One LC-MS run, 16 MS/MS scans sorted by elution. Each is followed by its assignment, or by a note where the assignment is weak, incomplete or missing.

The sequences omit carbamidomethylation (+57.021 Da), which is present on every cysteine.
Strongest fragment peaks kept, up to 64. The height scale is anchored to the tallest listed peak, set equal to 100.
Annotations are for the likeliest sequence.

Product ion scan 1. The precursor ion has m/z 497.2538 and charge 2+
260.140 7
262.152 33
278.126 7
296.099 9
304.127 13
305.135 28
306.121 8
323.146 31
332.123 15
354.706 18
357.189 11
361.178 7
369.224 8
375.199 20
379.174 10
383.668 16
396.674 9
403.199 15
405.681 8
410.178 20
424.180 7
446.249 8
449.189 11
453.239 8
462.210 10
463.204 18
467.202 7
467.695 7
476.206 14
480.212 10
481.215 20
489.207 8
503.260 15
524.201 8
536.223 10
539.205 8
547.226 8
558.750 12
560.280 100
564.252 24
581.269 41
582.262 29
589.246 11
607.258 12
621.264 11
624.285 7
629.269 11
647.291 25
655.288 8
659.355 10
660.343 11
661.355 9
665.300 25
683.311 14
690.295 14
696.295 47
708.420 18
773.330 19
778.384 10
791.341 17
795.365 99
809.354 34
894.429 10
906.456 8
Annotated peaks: none made
Peptide: unassigned

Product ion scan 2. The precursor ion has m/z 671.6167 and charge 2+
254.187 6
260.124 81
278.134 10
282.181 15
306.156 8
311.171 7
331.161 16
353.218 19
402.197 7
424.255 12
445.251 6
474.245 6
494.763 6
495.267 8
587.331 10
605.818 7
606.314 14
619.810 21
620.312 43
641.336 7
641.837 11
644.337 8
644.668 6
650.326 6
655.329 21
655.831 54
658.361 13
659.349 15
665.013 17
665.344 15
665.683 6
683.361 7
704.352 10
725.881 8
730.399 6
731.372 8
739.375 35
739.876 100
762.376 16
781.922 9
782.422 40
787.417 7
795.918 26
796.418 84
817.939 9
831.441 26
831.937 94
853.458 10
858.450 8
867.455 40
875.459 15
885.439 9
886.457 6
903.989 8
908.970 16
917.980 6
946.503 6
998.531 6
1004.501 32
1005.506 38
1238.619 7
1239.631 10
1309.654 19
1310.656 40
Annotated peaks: none made
Peptide: unassigned
Several fragments fit a peptide of similar m/z: KDGQYGLIEPHAPAIAATGT/3 at m/z 670.68, with 278.134 y3, 762.376 b7, 875.459 b8, 1004.501 b9, 1238.619 b11, 1309.654 b12

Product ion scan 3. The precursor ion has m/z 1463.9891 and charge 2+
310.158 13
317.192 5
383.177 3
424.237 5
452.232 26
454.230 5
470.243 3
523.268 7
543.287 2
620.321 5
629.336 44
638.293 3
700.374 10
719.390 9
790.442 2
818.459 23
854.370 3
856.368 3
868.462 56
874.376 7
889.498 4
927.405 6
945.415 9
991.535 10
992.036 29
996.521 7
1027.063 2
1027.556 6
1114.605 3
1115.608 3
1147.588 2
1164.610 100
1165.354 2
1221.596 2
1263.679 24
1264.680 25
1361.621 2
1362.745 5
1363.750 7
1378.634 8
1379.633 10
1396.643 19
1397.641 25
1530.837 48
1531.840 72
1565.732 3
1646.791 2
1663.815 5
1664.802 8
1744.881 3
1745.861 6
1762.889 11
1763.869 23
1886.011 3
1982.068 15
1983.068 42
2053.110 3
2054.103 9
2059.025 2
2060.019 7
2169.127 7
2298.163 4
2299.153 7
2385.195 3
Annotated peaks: none made
Peptide: not identified

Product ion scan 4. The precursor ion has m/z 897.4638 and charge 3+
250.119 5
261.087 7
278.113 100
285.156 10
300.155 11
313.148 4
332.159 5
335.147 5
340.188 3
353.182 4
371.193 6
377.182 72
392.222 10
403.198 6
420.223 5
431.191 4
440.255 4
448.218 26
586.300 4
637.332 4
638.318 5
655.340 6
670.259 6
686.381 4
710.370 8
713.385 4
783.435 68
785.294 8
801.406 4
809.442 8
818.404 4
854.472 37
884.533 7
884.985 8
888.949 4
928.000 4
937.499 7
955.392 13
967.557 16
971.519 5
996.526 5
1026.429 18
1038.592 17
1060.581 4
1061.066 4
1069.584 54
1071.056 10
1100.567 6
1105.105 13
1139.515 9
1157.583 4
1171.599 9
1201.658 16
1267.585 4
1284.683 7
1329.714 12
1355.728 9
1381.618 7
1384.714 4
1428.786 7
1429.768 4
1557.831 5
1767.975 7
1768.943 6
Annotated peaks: none made
Peptide: not identified
Several fragments fit a peptide of similar m/z: ALDINQLAAVDGYDCR/2 at m/z 897.42, with 300.155 b3, 335.147 y2, 655.340 b6, 670.259 y5, 785.294 y6, 955.392 y8, 1026.429 y9, 1139.515 y10, 1381.618 y12

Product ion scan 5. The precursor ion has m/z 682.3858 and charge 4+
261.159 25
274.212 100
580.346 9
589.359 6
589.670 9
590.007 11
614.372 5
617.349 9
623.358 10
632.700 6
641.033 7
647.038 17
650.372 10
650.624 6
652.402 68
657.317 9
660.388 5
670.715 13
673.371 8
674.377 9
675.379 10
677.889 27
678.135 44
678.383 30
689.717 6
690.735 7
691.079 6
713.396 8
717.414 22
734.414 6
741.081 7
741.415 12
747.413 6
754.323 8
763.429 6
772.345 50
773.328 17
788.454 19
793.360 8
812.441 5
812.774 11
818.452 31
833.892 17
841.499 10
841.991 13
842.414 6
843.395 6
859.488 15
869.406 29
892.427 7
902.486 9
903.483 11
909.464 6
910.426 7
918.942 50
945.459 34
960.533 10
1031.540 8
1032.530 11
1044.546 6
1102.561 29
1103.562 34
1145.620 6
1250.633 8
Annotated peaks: none made
Peptide: unknown

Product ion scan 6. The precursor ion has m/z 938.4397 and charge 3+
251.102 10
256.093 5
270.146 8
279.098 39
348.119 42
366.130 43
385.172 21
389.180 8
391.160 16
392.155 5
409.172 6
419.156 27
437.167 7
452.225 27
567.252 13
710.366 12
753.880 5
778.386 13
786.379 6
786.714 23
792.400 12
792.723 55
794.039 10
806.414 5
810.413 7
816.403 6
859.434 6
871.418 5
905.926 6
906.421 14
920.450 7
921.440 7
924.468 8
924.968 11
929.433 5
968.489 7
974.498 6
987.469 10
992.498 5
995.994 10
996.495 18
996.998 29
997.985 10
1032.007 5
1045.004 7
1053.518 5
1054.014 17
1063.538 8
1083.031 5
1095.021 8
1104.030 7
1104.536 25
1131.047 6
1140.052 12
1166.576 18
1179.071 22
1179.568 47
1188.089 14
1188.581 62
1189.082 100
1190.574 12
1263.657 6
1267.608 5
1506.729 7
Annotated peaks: none made
Peptide: unidentified

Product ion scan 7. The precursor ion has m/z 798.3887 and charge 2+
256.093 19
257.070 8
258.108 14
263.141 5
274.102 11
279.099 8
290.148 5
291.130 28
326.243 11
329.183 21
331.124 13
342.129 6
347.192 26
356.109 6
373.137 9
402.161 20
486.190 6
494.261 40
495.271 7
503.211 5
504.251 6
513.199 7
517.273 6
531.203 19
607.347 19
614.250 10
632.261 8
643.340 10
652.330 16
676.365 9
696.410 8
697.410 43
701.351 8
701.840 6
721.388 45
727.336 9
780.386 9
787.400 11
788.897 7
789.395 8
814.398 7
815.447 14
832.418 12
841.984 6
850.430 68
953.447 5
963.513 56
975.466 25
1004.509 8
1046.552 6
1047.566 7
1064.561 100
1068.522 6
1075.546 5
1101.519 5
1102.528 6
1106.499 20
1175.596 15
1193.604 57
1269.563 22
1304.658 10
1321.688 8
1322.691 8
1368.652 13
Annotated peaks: none made
Peptide: unassigned

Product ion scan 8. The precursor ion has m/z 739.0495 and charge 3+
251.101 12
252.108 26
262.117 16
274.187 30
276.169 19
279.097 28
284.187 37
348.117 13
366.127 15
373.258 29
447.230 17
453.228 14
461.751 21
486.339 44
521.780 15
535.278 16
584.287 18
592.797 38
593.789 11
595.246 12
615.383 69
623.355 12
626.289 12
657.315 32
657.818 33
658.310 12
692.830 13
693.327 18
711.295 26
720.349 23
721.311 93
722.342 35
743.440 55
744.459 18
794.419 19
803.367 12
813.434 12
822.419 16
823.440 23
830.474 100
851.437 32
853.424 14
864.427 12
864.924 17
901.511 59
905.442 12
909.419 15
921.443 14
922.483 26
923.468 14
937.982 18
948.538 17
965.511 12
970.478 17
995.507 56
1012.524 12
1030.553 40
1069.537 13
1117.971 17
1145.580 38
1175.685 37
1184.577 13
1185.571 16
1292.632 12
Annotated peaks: none made
Peptide: no confident match
Several fragments fit a peptide of similar m/z: KFPHLNANFDEASQELVVR/3 at m/z 738.71, with 274.187 y2, 276.169 b2, 373.258 y3, 486.339 y4, 615.383 y5, 743.440 y6, 830.474 y7, 901.511 y8, 1030.553 y9, 1145.580 y10, 1184.577 b10

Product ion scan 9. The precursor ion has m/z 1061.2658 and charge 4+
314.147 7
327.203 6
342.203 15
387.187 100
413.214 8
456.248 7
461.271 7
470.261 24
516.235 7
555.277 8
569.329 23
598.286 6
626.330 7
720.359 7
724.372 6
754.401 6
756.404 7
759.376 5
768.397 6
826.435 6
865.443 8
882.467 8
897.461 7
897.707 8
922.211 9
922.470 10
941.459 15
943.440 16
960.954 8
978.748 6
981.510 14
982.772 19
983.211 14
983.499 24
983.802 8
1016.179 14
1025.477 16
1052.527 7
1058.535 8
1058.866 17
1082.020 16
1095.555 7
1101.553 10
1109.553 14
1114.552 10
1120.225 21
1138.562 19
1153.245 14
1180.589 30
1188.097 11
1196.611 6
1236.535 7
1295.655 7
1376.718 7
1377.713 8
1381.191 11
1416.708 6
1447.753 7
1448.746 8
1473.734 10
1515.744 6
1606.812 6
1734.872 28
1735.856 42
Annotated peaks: none made
Peptide: no peptide assigned

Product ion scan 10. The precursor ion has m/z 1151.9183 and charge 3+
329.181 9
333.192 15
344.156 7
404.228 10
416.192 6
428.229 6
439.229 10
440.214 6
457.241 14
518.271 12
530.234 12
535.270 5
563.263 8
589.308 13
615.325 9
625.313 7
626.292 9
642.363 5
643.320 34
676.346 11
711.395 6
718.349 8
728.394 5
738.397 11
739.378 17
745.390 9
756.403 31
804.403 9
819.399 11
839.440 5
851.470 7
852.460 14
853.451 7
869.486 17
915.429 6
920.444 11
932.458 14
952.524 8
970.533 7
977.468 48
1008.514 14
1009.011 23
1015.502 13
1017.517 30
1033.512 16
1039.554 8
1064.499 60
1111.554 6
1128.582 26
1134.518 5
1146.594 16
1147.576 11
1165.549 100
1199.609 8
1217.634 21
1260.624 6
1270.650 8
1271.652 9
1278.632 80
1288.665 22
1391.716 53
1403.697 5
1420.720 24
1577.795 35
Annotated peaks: none made
Peptide: none found

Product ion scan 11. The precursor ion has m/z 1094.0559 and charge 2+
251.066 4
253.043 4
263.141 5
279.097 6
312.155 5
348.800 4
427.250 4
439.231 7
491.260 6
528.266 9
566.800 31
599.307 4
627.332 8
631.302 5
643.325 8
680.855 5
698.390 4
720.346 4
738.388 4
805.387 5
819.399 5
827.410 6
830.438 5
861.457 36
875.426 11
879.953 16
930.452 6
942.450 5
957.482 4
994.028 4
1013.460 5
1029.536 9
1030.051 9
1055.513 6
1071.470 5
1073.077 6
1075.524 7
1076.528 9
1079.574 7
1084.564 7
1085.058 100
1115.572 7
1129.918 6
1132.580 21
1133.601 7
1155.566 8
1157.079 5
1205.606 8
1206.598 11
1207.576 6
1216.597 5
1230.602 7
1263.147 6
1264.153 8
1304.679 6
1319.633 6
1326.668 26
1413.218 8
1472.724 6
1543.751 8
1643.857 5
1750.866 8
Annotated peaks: none made
Peptide: no reliable match

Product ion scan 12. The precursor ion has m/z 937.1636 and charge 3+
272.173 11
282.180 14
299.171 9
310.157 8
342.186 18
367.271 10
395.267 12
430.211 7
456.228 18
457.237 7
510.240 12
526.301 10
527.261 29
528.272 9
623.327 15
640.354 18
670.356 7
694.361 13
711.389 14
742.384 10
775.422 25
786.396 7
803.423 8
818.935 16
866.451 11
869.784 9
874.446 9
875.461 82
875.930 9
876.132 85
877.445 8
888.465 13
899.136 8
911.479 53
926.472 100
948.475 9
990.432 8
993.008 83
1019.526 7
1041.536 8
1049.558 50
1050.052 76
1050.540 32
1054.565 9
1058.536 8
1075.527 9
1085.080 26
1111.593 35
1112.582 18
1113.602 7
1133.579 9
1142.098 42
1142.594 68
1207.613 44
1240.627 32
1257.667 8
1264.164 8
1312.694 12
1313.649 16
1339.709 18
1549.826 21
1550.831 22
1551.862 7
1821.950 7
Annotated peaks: none made
Peptide: no peptide assigned

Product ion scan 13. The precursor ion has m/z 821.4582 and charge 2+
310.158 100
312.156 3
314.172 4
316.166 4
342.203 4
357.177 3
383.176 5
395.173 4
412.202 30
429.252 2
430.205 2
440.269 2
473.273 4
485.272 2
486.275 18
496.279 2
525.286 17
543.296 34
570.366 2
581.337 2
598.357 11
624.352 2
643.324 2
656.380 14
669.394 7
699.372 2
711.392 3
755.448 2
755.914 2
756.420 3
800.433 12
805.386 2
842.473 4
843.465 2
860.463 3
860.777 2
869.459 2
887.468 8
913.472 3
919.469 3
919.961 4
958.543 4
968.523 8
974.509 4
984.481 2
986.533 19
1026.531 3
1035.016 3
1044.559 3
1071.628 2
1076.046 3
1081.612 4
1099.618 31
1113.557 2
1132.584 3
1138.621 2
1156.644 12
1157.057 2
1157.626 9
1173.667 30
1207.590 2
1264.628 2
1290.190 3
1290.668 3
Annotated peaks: none made
Peptide: no confident match

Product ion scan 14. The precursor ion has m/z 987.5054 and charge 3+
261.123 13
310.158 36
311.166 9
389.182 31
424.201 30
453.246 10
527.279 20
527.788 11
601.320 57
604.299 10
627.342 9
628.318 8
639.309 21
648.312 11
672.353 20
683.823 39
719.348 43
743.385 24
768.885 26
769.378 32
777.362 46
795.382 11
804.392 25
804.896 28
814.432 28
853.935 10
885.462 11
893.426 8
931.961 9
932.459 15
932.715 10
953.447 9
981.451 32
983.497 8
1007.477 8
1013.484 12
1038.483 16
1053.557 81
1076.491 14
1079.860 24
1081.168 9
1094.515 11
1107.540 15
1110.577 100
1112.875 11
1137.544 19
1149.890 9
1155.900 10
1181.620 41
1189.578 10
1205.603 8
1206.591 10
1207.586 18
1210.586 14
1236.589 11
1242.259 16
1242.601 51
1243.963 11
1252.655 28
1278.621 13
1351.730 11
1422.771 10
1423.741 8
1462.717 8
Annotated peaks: none made
Peptide: unknown

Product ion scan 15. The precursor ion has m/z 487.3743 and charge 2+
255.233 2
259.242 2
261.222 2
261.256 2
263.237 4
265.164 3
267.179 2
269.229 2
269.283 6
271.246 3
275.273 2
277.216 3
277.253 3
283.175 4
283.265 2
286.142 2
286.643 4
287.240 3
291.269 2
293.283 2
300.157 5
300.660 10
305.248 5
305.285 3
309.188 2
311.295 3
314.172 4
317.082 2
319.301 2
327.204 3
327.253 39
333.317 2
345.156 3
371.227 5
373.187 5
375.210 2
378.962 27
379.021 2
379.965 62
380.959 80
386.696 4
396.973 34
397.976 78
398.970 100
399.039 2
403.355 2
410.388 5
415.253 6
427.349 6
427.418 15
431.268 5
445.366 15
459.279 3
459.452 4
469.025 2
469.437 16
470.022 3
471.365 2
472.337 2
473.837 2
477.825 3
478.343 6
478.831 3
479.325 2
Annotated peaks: none made
Peptide: no reliable match

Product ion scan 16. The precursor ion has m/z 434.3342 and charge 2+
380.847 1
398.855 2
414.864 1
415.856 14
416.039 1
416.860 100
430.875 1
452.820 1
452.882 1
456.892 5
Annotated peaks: none made
Peptide: no confident match

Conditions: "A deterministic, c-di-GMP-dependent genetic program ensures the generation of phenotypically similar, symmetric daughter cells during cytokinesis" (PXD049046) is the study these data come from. Species sampled: Myxococcus xanthus. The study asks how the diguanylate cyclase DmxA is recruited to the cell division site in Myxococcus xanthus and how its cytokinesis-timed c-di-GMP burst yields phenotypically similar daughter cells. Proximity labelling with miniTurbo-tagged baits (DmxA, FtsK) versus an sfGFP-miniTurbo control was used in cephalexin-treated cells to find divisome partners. Sample conditions: material: cells; treatment: biotin 100 µM and cephalexin 35 µg/ml; time: 4 h; medium: 1% CTT liquid medium; extract: streptavidin enrichment of biotinylated proteins, on-bead tryptic digest. The proteins were cleaved with trypsin. Instrument: Orbitrap Exploris 480, HCD.